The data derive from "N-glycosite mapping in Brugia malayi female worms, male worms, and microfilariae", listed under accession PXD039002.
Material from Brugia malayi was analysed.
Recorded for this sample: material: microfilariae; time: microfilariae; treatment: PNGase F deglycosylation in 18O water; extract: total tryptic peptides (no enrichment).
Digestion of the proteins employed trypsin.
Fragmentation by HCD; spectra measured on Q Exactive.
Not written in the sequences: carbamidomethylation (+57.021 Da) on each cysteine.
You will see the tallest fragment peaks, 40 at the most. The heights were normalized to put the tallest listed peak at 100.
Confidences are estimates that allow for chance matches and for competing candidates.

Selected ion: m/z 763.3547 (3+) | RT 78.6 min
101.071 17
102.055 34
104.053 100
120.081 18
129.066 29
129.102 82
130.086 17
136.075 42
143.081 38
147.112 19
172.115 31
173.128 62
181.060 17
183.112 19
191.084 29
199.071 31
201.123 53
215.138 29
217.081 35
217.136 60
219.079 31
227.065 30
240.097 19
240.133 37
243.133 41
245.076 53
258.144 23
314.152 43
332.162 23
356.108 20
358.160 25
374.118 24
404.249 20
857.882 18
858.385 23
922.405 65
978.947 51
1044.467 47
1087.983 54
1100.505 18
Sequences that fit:
1. ISMIEDELEQSTSEYEKEK (0.90)
Theoretical neutral mass: 2287.0413 Da | Precursor error: +0.4 ppm | Share of listed intensity explained: 82% | Bonds covered: 8 of 18 | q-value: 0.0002 | Observed mass: 2287.042 Da | Order not fixed by the main ion series: D6-Q10, S11-E16, K17-E18
Fragment assignments:
- Q immonium, 101.071
- E immonium, 102.055
- M immonium, 104.053
- y1-H2O+, 129.102
- y1-NH3+, 130.086
- Y immonium, 136.075
- y1+, 147.112
- a2+, 173.128
- b2-H2O+, 183.112
- internal SM-CO, 191.084
- internal SE-H2O, 199.071
- b2+, 201.123
- internal IE-CO, 215.138
- internal SE, 217.081
- internal SM, 219.079
- internal ED-H2O, 227.065
- internal IE, 243.133
- internal ED, 245.076
- y2-H2O+, 258.144
- b3-H2O+, 314.152
- b3+, 332.162
- internal EDE-H2O, 356.108
- internal IED, 358.160
- internal EDE, 374.118
- y3+, 404.249
- y14++, 857.882
- y14++ 13C, 858.385
- y15++, 922.405
- y16++, 978.947
- y17++, 1044.467
- y18++, 1087.983
- y9+, 1100.505